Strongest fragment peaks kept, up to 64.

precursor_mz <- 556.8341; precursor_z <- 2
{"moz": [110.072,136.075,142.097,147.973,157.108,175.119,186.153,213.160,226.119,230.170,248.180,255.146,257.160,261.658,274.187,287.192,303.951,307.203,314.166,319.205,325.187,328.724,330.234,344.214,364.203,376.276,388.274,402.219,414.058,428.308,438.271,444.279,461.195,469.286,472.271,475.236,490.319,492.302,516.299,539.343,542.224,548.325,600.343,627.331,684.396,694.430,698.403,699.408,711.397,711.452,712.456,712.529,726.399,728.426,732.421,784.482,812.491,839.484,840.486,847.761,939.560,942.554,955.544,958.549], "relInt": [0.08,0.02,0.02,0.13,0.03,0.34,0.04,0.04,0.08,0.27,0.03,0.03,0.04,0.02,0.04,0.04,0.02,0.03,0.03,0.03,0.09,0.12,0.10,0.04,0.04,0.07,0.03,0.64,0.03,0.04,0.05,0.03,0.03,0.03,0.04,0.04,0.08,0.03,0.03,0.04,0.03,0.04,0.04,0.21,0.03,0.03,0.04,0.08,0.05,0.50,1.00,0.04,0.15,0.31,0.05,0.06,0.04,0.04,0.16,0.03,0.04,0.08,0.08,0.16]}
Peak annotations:
175.119: y1
274.187: y2
711.452: y6
287.192: b1
402.219: b2
627.331: b4
726.399: b5
839.484: b6
157.108: y1-H2O
257.160: y2-NH3
694.430: y6-NH3
698.403: a5
548.325: precursor-NH3²⁺
325.187: internal PQV
438.271: internal PQVL
230.170: whole tag
Match: [TMT6plex]-GDPQVLVR - 98%
PTMs: a TMT 6/10/11-plex tag on the N-terminus
Elemental formula: C46[13C]4H86N13[15N]O14
Calculated monoisotopic mass: 1111.6552 Da
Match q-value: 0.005
From protein: Cell cycle and apoptosis regulator 2 (CCAR2, A0A8C0NWV8)
Position in protein: 375-382
Protein's organism: Canis lupus
Neutral mass: 1111.654 Da
Residues the ladder does not order: P3-Q4

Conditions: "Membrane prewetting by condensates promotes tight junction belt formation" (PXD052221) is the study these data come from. Organism: Canis lupus familiaris. The enzyme used for digestion was trypsin. The peptides were measured on Orbitrap Fusion Lumos.